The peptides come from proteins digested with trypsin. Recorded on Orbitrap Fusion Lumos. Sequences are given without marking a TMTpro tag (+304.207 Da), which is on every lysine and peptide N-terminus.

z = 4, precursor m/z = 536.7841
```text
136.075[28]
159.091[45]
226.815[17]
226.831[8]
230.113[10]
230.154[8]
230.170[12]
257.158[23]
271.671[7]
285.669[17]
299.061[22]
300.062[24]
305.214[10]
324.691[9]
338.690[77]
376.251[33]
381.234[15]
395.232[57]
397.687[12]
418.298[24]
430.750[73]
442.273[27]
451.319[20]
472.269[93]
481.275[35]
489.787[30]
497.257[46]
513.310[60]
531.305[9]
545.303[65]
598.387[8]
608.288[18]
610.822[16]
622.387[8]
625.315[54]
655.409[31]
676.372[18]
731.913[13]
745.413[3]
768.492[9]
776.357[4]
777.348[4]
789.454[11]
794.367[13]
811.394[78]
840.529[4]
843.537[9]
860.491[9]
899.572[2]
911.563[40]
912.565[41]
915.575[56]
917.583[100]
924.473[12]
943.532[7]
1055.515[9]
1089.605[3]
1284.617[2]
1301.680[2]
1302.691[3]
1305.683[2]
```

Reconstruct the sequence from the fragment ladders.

In neutral form, the 4+ precursor at m/z 536.7841 has a mass of 2143.107 Da.

Series: y; read from: C-terminus; start: water plus a proton (19.018):
y? 497.257: +478.239 = residues left unassigned
y? 625.315: +128.058 = Q
y? 811.394: +186.079 = W
y? 924.473: +113.079 = L/I
y? 1055.515: +131.042 = M
y? 1284.617: +229.102 = possibly Q + T
Last y ion to MH+: 859.50 = residues left unassigned

b fragments, read from the N-terminus, starting with one proton (1.007):
b1 376.251: +375.244 = A with the terminal +304.21
b2 513.310: +137.059 = H
b3 676.372: +163.062 = Y
b4 789.454: +113.082 = L/I
b5 860.491: +71.037 = A
b7 1089.605: +229.114 = possibly Q + T

Together the steps give AHYLA[229.114 Da]MLWQ[478.239 Da], with each open stretch written as its mass. Leu and Ile weigh the same, so both are written L.

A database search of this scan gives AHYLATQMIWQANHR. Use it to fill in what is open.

TQ weighs 229.106, for the gap of 229.114.
ANHR weighs 478.240, for the gap of 478.239.
Total: 2143.107 Da calculated, 2143.107 Da from the precursor.

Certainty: firm, 99%
Explained peaks: b6-H2O++ at 472.269; y6 at 811.394; b3++ at 338.690; b5++ at 430.750; b7++ at 545.303; b2 at 513.310; b4++ at 395.232; y5 at 625.315; y4 at 497.257; immonium W at 159.091; b6++ at 481.275; b1 at 376.251; immonium Y at 136.075; b2++ at 257.158; b3 at 676.372; y5-NH3 at 608.288; b8++ at 610.822; y6-NH3 at 794.367; y7 at 924.473; y6-NH3++ at 397.687; b4 at 789.454; whole tag at 305.214; internal TQ at 230.113; b5 at 860.491; y8 at 1055.515; b6-H2O at 943.532; b7 at 1089.605; y10 at 1284.617